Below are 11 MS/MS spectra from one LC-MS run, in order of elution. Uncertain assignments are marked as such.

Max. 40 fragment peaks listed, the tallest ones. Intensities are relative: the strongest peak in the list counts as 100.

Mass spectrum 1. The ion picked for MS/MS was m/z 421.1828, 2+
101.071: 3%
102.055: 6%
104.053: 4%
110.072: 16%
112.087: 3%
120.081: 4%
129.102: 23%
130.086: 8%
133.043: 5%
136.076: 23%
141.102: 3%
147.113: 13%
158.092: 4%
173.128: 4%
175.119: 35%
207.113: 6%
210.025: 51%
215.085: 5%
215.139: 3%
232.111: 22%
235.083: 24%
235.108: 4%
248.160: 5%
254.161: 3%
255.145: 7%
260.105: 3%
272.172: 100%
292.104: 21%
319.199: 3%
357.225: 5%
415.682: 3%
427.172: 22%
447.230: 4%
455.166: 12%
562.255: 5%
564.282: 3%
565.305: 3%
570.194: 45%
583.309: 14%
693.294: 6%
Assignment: HN[-17.0265]GYDPR
ID confidence: moderate
Close rivals: none in contention
Peaks accounted for: 110.072 (immonium H), 112.087 (immonium R-NH3), 136.076 (immonium Y), 158.092 (y1-NH3), 175.119 (y1), 235.083 (b2), 254.161 (y2-H2O), 255.145 (y2-NH3), 272.172 (y2), 292.104 (b3), 427.172 (a4), 455.166 (b4), 570.194 (b5)

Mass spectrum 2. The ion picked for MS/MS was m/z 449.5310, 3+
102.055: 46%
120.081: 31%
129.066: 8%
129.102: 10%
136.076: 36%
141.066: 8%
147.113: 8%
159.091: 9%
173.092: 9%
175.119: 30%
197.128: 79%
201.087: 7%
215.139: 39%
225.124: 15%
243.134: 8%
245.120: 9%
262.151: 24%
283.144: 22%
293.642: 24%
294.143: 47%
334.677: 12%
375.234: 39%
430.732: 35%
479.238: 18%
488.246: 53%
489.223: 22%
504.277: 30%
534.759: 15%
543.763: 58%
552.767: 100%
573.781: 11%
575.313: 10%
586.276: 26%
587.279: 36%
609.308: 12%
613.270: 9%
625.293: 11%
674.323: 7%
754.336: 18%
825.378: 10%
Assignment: unassigned

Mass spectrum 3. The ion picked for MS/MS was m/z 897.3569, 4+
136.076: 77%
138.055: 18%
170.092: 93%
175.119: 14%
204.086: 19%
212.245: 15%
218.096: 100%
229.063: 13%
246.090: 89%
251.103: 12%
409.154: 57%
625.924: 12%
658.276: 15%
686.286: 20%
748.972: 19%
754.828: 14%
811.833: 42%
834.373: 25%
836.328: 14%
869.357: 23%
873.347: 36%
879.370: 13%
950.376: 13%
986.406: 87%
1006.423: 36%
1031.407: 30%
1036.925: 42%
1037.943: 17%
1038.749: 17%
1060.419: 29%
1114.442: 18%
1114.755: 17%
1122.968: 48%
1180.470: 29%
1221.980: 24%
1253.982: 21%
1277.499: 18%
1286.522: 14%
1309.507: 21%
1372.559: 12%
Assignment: NMYSGGENVQM[+15.9949]N[+0.9840]GDTPHDGGHGGGGHGDC[+57.0215]EELQR
ID confidence: high
Close rivals: none in contention
Cleavages seen: 13 of 33; From protein: Electrogenic sodium bicarbonate cotransporter 1 (Slc4a4, O88343); Organism: Mus musculus
Peaks accounted for: 136.076 (immonium Y), 175.119 (y1), 218.096 (a2), 229.063 (b2-NH3), 246.090 (b2), 251.103 (internal-YS), 409.154 (b3), 686.286 (y13²⁺), 748.972 (y22³⁺), 811.833 (y16²⁺), 834.373 (y6), 836.328 (y24³⁺), 869.357 (y17²⁺), 986.406 (y19²⁺), 1006.423 (y8), 1036.925 (y20²⁺), 1114.442 (y32³⁺), 1122.968 (y22²⁺), 1180.470 (y23²⁺), 1221.980 (y24-CH4SO²⁺), 1253.982 (y24²⁺), 1309.507 (y25-NH3²⁺)

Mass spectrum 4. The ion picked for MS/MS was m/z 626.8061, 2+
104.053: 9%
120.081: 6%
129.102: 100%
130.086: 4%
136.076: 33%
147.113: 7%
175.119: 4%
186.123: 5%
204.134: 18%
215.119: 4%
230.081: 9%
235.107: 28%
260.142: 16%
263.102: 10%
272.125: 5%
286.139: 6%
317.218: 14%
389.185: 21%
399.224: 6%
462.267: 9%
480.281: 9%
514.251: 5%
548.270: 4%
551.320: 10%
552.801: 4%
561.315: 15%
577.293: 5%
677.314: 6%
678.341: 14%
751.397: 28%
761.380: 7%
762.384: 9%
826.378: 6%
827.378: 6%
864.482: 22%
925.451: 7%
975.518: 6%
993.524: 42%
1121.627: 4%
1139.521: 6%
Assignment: LN[+0.9840]DGSQITFEK
ID confidence: low
Close rivals: none in contention
Peaks accounted for: 120.081 (immonium F), 129.102 (y1-H2O), 130.086 (y1-NH3), 147.113 (y1), 1139.521 (y10)

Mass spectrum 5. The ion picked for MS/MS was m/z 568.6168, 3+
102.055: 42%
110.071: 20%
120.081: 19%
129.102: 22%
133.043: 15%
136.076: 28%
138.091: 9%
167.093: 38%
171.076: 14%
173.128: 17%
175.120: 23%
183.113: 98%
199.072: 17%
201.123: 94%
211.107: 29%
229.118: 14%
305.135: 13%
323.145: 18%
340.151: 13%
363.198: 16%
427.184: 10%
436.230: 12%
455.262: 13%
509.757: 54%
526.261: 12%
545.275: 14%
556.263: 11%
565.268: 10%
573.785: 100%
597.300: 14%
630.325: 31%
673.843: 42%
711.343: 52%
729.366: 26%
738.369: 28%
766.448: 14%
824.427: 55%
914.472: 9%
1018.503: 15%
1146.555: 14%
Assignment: EVESIGAH[+57.0215]LNAYSTR
ID confidence: high
Close rivals: none in contention
Cleavages seen: 12 of 14; From protein: Cytochrome b-c1 complex subunit 1, mitochondrial (Uqcrc1, Q9CZ13); Organism: Mus musculus
Peaks accounted for: 102.055 (a1), 110.071 (immonium H), 136.076 (immonium Y), 175.120 (y1), 201.123 (a2), 211.107 (b2-H2O), 229.118 (b2), 323.145 (internal-GAH[+57.0215]), 340.151 (b3-H2O), 363.198 (y3), 427.184 (b4-H2O), 436.230 (internal-IGAH[+57.0215]), 509.757 (y8²⁺), 526.261 (y4), 545.275 (y9²⁺), 565.268 (y10-NH3²⁺), 573.785 (y10²⁺), 597.300 (y5), 630.325 (y11²⁺), 673.843 (y12²⁺), 711.343 (y6), 729.366 (y13-H2O²⁺), 738.369 (y13²⁺), 824.427 (y7), 1018.503 (y8), 1146.555 (y10)

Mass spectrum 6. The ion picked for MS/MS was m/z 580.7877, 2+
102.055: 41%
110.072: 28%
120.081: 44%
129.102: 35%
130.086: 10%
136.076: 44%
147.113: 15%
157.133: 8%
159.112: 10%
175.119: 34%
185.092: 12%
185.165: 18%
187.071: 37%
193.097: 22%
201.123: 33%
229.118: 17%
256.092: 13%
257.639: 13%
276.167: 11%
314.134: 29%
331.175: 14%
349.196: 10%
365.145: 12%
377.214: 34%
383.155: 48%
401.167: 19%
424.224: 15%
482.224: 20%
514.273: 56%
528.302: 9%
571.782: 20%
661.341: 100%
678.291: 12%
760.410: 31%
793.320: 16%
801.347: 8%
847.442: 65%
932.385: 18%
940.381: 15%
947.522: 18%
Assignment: [+27.9949]-VGESVFHTTR
ID confidence: high
Close rivals: none in contention
Cleavages seen: 8 of 9; From protein: NADH dehydrogenase [ubiquinone] 1 alpha subcomplex subunit 13 (Ndufa13, Q9ERS2); Organism: Mus musculus
Peaks accounted for: 102.055 (immonium E), 110.072 (immonium H), 120.081 (immonium F), 175.119 (y1), 185.092 (b2), 187.071 (internal-GE), 276.167 (y2), 314.134 (b3), 331.175 (y5²⁺), 377.214 (y3), 383.155 (b4-H2O), 401.167 (b4), 424.224 (y7²⁺), 482.224 (b5-H2O), 514.273 (y4), 571.782 (precursor-H2O²⁺), 661.341 (y5), 760.410 (y6), 847.442 (y7)

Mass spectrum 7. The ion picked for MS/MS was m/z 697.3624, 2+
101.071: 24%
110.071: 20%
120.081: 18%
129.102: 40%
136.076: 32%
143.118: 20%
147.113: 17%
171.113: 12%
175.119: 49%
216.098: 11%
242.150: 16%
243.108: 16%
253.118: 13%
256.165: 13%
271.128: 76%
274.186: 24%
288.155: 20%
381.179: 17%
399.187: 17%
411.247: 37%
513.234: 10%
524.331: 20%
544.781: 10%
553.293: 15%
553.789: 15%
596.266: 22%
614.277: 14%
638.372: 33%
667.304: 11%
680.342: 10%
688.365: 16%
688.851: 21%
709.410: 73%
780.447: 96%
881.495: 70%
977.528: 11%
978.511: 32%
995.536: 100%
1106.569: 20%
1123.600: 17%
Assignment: [+27.9949]-ELQNTAANLHVR
ID confidence: high
Close rivals: none in contention
Cleavages seen: 10 of 11; From protein: Secretory carrier-associated membrane protein 2 (Scamp2, Q9ERN0); Organism: Mus musculus
Peaks accounted for: 101.071 (immonium Q), 110.071 (immonium H), 175.119 (y1), 216.098 (internal-NT), 242.150 (internal-LQ), 243.108 (internal-QN), 253.118 (b2-H2O), 271.128 (b2), 274.186 (y2), 381.179 (b3-H2O), 399.187 (b3), 411.247 (y3), 513.234 (b4), 524.331 (y4), 553.293 (y10-H2O²⁺), 553.789 (y10-NH3²⁺), 596.266 (b5-H2O), 614.277 (b5), 638.372 (y5), 667.304 (b6-H2O), 688.851 (precursor-NH3²⁺), 709.410 (y6), 780.447 (y7), 881.495 (y8), 977.528 (y9-H2O), 978.511 (y9-NH3), 995.536 (y9), 1106.569 (y10-NH3), 1123.600 (y10)

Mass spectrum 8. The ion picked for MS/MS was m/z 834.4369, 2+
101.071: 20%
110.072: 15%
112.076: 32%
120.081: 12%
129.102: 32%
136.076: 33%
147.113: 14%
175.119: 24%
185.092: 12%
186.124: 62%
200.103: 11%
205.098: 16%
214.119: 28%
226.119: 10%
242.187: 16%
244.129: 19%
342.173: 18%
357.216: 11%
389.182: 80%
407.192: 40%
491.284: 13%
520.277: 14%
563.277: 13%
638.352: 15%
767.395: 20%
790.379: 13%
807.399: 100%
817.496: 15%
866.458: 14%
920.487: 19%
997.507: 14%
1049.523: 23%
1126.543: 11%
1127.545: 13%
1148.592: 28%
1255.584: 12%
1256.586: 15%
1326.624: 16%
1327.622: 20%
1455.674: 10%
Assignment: [+27.9949]-YSKIVEIPFNSTNK
ID confidence: low
Close rivals: YSK[+27.9949]IVEIPFNSTNK (very low)
From protein: Sodium/potassium-transporting ATPase subunit alpha-1 (Atp1a1, Q8VDN2); Organism: Mus musculus
Peaks accounted for, assuming the first: 120.081 (immonium F), 129.102 (y1-H2O), 136.076 (immonium Y), 147.113 (y1), 242.187 (internal-KI), 244.129 (y2-NH3), 389.182 (b3-H2O), 407.192 (b3), 520.277 (b4), 563.277 (y5), 790.379 (y7-NH3), 807.399 (y7), 920.487 (y8), 1049.523 (y9), 1148.592 (y10)

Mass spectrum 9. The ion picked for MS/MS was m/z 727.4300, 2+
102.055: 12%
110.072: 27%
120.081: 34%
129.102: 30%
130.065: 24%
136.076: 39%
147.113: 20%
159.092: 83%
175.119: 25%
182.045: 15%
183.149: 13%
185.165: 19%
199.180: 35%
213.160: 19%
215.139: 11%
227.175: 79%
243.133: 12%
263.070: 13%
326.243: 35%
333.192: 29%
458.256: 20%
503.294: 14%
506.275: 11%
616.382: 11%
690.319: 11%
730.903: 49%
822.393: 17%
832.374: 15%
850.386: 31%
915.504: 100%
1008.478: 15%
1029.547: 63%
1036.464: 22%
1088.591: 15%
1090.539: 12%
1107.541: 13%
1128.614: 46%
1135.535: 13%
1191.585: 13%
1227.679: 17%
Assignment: LLVVNPW[+15.9949]LTQVR
ID confidence: low
Close rivals: LLVVNP[+15.9949]WLTQVR (very low)
Peaks accounted for, assuming the first: 159.092 (immonium W), 175.119 (y1), 185.165 (internal-LV-CO), 199.180 (a2), 213.160 (internal-LV), 215.139 (internal-LT), 227.175 (b2), 326.243 (b3), 458.256 (y7²⁺), 503.294 (y4), 506.275 (y8-H2O²⁺), 616.382 (y5), 915.504 (y7), 1029.547 (y8), 1128.614 (y9), 1227.679 (y10)

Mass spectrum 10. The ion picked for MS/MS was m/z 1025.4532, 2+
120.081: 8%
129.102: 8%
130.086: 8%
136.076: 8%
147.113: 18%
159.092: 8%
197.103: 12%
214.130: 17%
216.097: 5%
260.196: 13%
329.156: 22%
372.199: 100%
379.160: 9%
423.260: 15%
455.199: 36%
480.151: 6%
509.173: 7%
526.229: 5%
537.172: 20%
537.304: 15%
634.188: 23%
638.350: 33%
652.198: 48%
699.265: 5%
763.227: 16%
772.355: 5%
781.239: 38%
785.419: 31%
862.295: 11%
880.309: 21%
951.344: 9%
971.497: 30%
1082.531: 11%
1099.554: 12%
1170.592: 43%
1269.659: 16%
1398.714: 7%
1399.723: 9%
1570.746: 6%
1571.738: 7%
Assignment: GRDC[+47.9847]GDEVAQWFTNYLK
ID confidence: high
Close rivals: none in contention
Cleavages seen: 15 of 16; From protein: Mitochondrial amidoxime reducing component 2 (Mtarc2, Q922Q1); Organism: Mus musculus
Peaks accounted for: 120.081 (immonium F), 129.102 (y1-H2O), 130.086 (y1-NH3), 136.076 (immonium Y), 147.113 (y1), 159.092 (immonium W), 197.103 (b2-NH3), 214.130 (b2), 216.097 (internal-TN), 260.196 (y2), 329.156 (b3), 379.160 (internal-TNY), 423.260 (y3), 480.151 (b4), 509.173 (a5), 526.229 (internal-FTNY), 537.172 (b5), 537.304 (y4), 634.188 (b6-H2O), 638.350 (y5), 652.198 (b6), 763.227 (b7-H2O), 781.239 (b7), 785.419 (y6), 862.295 (b8-H2O), 880.309 (b8), 951.344 (b9), 971.497 (y7), 1082.531 (y8-NH3), 1099.554 (y8), 1170.592 (y9), 1269.659 (y10), 1398.714 (y11), 1399.723 (y11+i), 1570.746 (y13), 1571.738 (y13+i)

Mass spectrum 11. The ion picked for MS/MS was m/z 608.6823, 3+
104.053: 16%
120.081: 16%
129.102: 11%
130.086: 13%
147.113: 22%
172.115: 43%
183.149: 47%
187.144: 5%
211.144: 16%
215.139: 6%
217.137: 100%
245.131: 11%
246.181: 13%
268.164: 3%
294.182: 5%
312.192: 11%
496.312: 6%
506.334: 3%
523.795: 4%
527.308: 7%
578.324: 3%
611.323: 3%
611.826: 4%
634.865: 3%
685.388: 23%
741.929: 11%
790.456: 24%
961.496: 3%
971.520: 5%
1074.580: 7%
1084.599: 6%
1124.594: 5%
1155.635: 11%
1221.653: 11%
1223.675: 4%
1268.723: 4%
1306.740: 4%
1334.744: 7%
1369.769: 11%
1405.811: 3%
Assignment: MIPITLALDNTLFLVK plus a sodium ion in place of a proton (+21.982 Da), site not determined
ID confidence: high
Close rivals: none in contention
From protein: Aminopeptidase N (Anpep, P97449); Organism: Mus musculus
Peaks accounted for: 104.053 (immonium M), 120.081 (immonium F), 129.102 (y1-H2O), 130.086 (y1-NH3), 147.113 (y1), 183.149 (internal-IP-CO), 187.144 (internal-IT-CO), 211.144 (internal-IP), 215.139 (internal-IT), 217.137 (a2), 245.131 (b2), 246.181 (y2), 294.182 (internal-PIT-H2O), 312.192 (internal-PIT), 496.312 (internal-PITLA), 506.334 (y4), 527.308 (y14³⁺), 578.324 (y10²⁺), 634.865 (y11²⁺), 685.388 (y12²⁺), 741.929 (y13²⁺), 790.456 (y14²⁺), 971.520 (y8), 1084.599 (y9), 1155.635 (y10), 1268.723 (y11), 1369.769 (y12)

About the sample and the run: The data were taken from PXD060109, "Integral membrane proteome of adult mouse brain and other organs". Biological source: Mus musculus. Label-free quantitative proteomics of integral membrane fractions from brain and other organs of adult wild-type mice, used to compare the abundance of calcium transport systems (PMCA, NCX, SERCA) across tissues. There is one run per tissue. Membrane preparations extracted with 100 mM Na2CO3 pH 11, pellets solubilized in ComplexioLyte91, short SDS-PAGE, in-gel tryptic digestion; nanoLC C18 reversed-phase, LTQ Orbitrap XL (also Q Exactive HF-X), label-free quantification. The protease used was trypsin.